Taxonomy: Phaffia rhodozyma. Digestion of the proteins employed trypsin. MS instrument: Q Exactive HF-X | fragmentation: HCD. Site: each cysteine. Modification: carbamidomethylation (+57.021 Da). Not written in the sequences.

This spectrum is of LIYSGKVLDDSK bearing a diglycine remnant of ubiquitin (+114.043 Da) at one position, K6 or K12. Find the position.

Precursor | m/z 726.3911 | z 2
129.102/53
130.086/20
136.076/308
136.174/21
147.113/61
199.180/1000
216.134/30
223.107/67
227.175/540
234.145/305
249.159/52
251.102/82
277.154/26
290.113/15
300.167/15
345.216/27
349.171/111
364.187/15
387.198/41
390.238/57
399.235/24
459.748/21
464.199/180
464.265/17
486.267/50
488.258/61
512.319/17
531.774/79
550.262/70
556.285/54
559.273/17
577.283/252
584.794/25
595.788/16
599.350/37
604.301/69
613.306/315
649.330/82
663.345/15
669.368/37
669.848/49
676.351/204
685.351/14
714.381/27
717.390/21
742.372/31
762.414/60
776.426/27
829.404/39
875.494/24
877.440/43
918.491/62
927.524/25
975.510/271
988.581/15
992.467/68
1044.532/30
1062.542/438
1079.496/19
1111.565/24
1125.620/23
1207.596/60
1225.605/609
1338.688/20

It is on K6, making the peptide LIYSGK[GG]VLDDSK. A modification at K6 accounts for y2 at 234.145, y5 at 577.283 and y6 at 676.351, whereas one at K12 does not.

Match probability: 99%
Fragment ions:
129.10,y1-H2O
130.09,y1-NH3
136.08,immonium Y
147.11,y1
199.18,a2
216.13,y2-H2O
223.11,int. YS-CO
227.18,b2
234.15,y2
249.16,int. IY-CO
251.10,int. YS
277.15,int. IY
300.17,int. GK[GG]
349.17,y3
364.19,int. IYS
387.20,int. SGK[GG]
390.24,b3
399.24,int. GK[GG]V
459.75,y7²⁺
464.20,y4
486.27,int. SGK[GG]V
488.26,y8²⁺
512.32,int. GK[GG]VL
531.77,y9²⁺
550.26,int. YSGK[GG]
559.27,y5-H2O
577.28,y5
604.30,y10-H2O²⁺
613.31,y10²⁺
669.85,y11²⁺
676.35,y6
717.39,precursor-H2O²⁺
776.43,b6
875.49,b7
918.49,y7
975.51,y8
988.58,b8
1044.53,y9-H2O
1062.54,y9
1207.60,y10-H2O
1225.61,y10
1338.69,y11